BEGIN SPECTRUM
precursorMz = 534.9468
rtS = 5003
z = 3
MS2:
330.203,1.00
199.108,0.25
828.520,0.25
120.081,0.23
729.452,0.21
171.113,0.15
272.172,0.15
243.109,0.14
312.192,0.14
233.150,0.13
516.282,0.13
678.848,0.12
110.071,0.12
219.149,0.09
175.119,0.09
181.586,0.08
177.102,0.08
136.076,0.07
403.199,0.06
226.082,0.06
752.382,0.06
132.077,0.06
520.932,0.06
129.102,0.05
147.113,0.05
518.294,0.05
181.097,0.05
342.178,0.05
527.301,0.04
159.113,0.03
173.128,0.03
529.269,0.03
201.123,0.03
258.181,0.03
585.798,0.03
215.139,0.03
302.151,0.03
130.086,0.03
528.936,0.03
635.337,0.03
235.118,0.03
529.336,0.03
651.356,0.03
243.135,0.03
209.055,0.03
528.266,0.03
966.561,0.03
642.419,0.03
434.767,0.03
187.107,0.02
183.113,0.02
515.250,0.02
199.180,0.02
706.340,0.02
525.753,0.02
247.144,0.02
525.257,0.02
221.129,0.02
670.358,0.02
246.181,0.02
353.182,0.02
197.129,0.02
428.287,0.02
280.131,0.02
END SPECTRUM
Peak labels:
m/z 175.119: y1 +R
m/z 272.172: y2 +P
m/z 651.356: y5 +HLE
m/z 585.798: y10 2+
m/z 635.337: y11 2+ +V
m/z 678.848: y12 2+ +S
m/z 752.382: y13 2+ +F
m/z 247.144: b2 +VF
m/z 219.149: a2
m/z 529.269: precursor-NH3 3+
m/z 312.192: int. ITP
m/z 110.071: H immonium
m/z 120.081: F immonium
First choice: VFSVAITPDHLEPR plus a sodium ion in place of a proton (+21.982 Da), site not determined 75%
Observed mass: 1601.819 Da

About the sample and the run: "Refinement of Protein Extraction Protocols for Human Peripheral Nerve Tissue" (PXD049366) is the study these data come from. Sample from Homo sapiens. Sample details: material: sural nerve tissue, fresh frozen; extract: RIPA buffer then 8 M urea, Bullet Blender; dose: 10000 µg tissue. The protease here was trypsin. Spectra were recorded on Orbitrap Eclipse using HCD fragmentation.